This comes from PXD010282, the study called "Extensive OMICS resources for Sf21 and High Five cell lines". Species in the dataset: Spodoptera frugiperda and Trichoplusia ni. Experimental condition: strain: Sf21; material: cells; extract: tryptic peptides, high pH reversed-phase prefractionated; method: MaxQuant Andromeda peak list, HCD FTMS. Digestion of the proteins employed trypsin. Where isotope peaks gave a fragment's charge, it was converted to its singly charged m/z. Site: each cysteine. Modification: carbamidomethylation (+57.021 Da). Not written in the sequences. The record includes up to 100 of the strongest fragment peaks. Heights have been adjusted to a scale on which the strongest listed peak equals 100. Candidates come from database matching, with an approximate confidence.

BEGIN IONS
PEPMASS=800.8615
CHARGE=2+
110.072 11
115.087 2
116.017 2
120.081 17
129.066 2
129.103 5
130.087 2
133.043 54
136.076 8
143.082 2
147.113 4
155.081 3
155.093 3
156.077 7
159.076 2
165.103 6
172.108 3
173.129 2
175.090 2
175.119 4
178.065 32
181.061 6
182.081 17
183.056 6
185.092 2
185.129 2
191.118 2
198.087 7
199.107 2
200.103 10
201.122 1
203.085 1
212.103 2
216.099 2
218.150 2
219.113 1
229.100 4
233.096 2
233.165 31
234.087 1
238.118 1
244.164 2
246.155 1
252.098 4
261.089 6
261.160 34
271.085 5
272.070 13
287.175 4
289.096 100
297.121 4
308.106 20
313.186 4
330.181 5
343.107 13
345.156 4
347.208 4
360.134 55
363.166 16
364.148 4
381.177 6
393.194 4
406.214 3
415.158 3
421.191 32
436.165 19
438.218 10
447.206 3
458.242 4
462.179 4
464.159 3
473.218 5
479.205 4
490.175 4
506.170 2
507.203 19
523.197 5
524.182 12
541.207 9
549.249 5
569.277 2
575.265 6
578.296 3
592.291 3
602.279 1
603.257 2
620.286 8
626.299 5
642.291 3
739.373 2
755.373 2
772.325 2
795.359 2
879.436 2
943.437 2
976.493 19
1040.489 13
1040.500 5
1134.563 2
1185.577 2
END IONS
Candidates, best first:
  AAMEGTPGM[+15.9949]IGYGMAK	good
Mods: oxidation on M9
Elemental formula: C67H109N17O22S3
Theoretical neutral mass: 1599.7095 Da
Bonds covered: 9 of 15
Precursor neutral mass: 1599.708 Da
Labelled peaks:
147.113,y1
218.150,y2
406.214,y4
569.277,y5
626.299,y6
739.373,y7
943.437,y9
1040.489,y10
143.082,b2
129.103,y1-H2O
130.087,y1-NH3
201.122,y2-NH3
879.436,y9-CH4SO
976.493,y10-CH4SO
1134.563,y12-CH4SO
115.087,a2
136.076,Imm-Y